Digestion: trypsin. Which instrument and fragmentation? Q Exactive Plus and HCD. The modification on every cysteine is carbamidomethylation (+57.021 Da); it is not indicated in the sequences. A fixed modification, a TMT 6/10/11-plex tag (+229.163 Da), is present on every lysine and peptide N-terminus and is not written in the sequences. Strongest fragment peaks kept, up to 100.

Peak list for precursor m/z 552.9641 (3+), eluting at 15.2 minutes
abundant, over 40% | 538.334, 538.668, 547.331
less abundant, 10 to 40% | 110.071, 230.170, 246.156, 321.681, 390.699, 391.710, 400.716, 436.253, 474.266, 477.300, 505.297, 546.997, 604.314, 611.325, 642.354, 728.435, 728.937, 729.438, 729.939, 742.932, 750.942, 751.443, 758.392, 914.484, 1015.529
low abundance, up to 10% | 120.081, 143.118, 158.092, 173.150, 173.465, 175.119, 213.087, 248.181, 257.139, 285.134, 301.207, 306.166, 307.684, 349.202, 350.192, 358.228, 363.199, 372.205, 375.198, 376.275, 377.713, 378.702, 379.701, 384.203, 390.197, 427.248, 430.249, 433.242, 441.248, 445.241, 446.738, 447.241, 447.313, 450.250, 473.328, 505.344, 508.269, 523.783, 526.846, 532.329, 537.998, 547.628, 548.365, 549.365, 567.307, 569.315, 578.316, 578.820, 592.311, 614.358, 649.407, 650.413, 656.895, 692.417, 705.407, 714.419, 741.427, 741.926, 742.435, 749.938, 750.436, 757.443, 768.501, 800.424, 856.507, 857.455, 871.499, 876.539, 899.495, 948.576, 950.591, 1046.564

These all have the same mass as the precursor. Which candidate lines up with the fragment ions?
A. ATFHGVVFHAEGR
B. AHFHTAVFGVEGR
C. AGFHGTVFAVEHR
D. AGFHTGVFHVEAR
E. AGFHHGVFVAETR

Selected: D, AGFHTGVFHVEAR.

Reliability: near certain
Fragment assignments: 110.071 immonium H; 120.081 immonium F; 158.092 y1-NH3; 175.119 y1; 230.170 intact tag; 246.156 y2; 301.207 b1; 306.166 y5^2+; 321.681 b4^2+; 358.228 b2; 363.199 b5-H2O^2+; 372.205 b5^2+; 375.198 y3; 379.701 y6^2+; 384.203 VFH internal; 391.710 b6-H2O^2+; 400.716 b6^2+; 441.248 b7-H2O^2+; 450.250 b7^2+; 474.266 y4; 477.300 a3; 505.297 b3; 508.269 y9^2+; 523.783 b8^2+; 592.311 b9^2+; 611.325 y5; 614.358 a4; 642.354 b4; 758.392 y6; 800.424 b6; 857.455 y7; 871.499 a7; 899.495 b7; 914.484 y8; 1015.529 y9; 1046.564 b8